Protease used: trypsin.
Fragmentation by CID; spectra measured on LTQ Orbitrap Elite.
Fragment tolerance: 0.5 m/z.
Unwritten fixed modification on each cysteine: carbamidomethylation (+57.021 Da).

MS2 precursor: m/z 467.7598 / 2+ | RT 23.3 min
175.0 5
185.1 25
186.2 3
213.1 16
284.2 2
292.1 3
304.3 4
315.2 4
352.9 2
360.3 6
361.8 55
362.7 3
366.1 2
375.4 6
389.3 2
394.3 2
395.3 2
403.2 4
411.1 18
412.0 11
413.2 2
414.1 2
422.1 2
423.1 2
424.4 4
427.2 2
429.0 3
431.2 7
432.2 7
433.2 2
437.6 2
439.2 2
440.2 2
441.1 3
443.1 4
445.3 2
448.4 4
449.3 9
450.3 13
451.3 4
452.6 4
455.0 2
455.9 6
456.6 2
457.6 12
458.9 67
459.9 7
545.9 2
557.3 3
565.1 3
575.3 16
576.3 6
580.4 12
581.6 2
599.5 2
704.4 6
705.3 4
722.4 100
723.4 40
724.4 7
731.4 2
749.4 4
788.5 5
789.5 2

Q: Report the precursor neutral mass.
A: The calculation (m/z − 1.00728) × 2 returns 933.505 Da.

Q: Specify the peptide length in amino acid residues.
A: Residue count: 7.

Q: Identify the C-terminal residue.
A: The residue is lysine (K).

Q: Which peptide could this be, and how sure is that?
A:
1. LVFYQHK	near certain, 99%

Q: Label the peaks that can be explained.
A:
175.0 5 unassigned
185.1 25 a2+
186.2 3 unassigned
213.1 16 b2+
284.2 2 y2+
292.1 3 unassigned
304.3 4 unassigned
315.2 4 unassigned
352.9 2 unassigned
360.3 6 b3+
361.8 55 y5++
362.7 3 unassigned
366.1 2 unassigned
375.4 6 unassigned
389.3 2 unassigned
394.3 2 y3-H2O+
395.3 2 unassigned
403.2 4 unassigned
411.1 18 y6++
412.0 11 unassigned
413.2 2 unassigned
414.1 2 unassigned
422.1 2 unassigned
423.1 2 unassigned
424.4 4 unassigned
427.2 2 unassigned
429.0 3 unassigned
431.2 7 unassigned
432.2 7 unassigned
433.2 2 unassigned
437.6 2 unassigned
439.2 2 unassigned
440.2 2 unassigned
441.1 3 unassigned
443.1 4 unassigned
445.3 2 unassigned
448.4 4 unassigned
449.3 9 unassigned
450.3 13 unassigned
451.3 4 unassigned
452.6 4 unassigned
455.0 2 unassigned
455.9 6 unassigned
456.6 2 unassigned
457.6 12 unassigned
458.9 67 precursor-H2O++
459.9 7 unassigned
545.9 2 unassigned
557.3 3 unassigned
565.1 3 unassigned
575.3 16 y4+
576.3 6 y4+ isotope
580.4 12 unassigned
581.6 2 unassigned
599.5 2 unassigned
704.4 6 unassigned
705.3 4 unassigned
722.4 100 y5+
723.4 40 y5+ isotope
724.4 7 unassigned
731.4 2 unassigned
749.4 4 unassigned
788.5 5 b6+
789.5 2 b6+ isotope

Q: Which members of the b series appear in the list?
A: b2, b3 and b6.

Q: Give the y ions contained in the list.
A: y2, y4, y5 and y6.

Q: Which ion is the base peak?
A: For m/z 722.4, the assignment is y5+: the last 5 residues (FYQHK), charge 1+.